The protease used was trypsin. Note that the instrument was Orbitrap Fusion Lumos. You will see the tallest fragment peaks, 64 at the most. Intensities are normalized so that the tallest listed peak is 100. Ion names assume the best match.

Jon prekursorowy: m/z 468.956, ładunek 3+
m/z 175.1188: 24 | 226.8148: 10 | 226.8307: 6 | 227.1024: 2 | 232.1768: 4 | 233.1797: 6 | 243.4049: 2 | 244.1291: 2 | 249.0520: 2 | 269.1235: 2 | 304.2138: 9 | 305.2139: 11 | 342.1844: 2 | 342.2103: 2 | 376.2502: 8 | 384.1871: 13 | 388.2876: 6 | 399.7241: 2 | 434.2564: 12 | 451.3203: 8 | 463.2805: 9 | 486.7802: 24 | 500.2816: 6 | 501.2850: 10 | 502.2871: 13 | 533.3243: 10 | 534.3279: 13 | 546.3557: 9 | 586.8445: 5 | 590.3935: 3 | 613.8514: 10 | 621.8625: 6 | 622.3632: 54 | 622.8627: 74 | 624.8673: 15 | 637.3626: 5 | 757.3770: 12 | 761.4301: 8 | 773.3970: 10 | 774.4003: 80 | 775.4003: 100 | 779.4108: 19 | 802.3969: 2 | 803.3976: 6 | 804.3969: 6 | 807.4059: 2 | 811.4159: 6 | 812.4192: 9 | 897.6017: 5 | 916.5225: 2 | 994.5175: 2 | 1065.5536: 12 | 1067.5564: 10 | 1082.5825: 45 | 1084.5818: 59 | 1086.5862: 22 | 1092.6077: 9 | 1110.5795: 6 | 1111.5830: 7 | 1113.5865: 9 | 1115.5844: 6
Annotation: 451.3203 -> y1 +K(+304.21); 304.2138 -> y2^2 +R; 916.5225 -> y5 +GHD; 376.2502 -> b1 +(+304.21)-A; 546.3557 -> b3 +LG; 342.2103 -> b4^2 +H; 399.7241 -> b5^2 +D; 590.3935 -> y2-NH3; 463.2805 -> prec-NH3^3; 305.2139 -> tag ion
Call: (+304.21)-ALGHDRK(+304.21)
Posterior probability: 0.90
Formula: C49[13C]14H107N15[15N]4O16; Monoisotopic mass: 1403.8494 Da; Share of listed intensity explained: 7%; Measured neutral mass: 1403.846 Da